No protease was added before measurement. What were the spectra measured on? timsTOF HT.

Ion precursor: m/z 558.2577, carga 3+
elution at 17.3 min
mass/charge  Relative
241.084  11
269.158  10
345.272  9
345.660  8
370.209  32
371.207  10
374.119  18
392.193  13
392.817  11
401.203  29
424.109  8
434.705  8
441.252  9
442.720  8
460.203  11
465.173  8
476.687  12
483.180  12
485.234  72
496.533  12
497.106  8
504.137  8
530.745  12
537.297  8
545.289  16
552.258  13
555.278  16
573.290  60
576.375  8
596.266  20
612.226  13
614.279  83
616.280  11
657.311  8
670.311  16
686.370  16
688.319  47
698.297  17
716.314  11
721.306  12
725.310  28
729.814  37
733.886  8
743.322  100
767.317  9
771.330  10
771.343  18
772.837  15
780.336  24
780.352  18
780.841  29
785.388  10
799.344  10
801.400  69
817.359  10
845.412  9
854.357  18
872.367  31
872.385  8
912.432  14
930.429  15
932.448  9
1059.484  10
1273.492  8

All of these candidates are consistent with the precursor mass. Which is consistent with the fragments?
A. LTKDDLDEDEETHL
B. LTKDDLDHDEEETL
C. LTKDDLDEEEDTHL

C
Match counts for b and y ions: 12 for A, 8 for B and 15 for C.

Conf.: high, 99%
Fragment matches: 269.158 -> y2 | 370.209 -> y3 | 374.119 -> int DEE | 392.193 -> b7-H2O(2+) | 401.203 -> b7(2+) | 460.203 -> int TKDD | 483.180 -> int EDTH | 485.234 -> y4 | 545.289 -> a5 | 552.258 -> p-H2O(3+) | 555.278 -> b5-H2O | 573.290 -> b5 | 596.266 -> y5-H2O | 614.279 -> y5 | 686.370 -> b6 | 721.306 -> y12-NH3(2+) | 725.310 -> y6-H2O | 729.814 -> y12(2+) | 743.322 -> y6 | 771.330 -> b13(2+) | 780.336 -> y13(2+) | 780.841 -> y13(2+)+i | 801.400 -> b7 | 854.357 -> y7-H2O | 872.367 -> y7 | 912.432 -> b8-H2O | 930.429 -> b8 | 1059.484 -> b9